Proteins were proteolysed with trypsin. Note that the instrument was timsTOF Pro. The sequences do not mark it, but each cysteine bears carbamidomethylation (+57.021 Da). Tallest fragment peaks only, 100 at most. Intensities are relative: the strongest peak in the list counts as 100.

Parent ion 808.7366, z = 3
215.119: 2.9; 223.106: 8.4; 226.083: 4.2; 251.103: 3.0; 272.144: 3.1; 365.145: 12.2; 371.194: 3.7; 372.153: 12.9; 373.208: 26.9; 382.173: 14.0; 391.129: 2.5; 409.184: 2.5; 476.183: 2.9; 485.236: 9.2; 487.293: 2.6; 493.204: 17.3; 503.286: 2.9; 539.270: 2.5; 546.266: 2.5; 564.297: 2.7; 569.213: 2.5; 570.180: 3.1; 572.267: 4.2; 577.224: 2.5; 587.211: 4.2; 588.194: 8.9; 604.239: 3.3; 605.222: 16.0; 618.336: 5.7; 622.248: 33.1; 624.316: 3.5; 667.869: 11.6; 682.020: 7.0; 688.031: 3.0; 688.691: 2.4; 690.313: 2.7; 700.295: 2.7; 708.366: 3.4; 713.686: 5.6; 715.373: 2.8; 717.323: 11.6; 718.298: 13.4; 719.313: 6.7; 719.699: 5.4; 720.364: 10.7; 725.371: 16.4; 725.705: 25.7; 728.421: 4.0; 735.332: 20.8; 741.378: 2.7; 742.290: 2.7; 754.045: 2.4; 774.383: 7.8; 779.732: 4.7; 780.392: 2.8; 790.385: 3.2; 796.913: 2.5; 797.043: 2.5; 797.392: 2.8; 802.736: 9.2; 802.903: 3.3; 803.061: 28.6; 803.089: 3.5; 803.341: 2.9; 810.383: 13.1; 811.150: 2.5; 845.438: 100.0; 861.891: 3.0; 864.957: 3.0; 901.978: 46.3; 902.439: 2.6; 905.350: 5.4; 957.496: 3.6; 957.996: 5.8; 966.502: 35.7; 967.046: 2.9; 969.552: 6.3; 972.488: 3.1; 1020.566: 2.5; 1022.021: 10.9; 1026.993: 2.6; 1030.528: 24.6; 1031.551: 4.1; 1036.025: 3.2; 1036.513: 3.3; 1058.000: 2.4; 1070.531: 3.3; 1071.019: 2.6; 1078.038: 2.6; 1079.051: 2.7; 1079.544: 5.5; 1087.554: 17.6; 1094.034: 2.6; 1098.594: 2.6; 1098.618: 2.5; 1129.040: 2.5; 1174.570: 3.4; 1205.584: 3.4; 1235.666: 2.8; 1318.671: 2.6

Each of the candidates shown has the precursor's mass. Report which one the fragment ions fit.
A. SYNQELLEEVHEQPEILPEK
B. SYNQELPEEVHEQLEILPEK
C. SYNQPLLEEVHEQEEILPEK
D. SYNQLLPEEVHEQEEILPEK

Option: B; peptide: SYNQELPEEVHEQLEILPEK.

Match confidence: 99%
Peak annotations: 223.11: a2, 251.10: b2, 365.15: b3, 371.19: int. QEL, 372.15: int. NQE, 373.21: y3, 476.18: b4-NH3, 485.24: int. NQEL, 493.20: b4, 604.24: b5-H2O, 605.22: b5-NH3, 618.34: y10 2+, 622.25: b5, 667.87: y11 2+, 717.32: b6-H2O, 718.30: b6-NH3, 719.31: b12-H2O 2+, 725.37: y18 3+, 725.71: y18 3+ isotope, 728.42: y6, 735.33: b6, 796.91: y13 2+, 802.74: p-H2O 3+, 803.06: p-NH3 3+, 845.44: y14 2+, 901.98: y15 2+, 957.50: y16-H2O 2+, 958.00: y16-NH3 2+, 966.50: y16 2+, 969.55: y8, 1022.02: y17-NH3 2+, 1030.53: y17 2+, 1087.55: y18 2+, 1098.59: y9, 1235.67: y10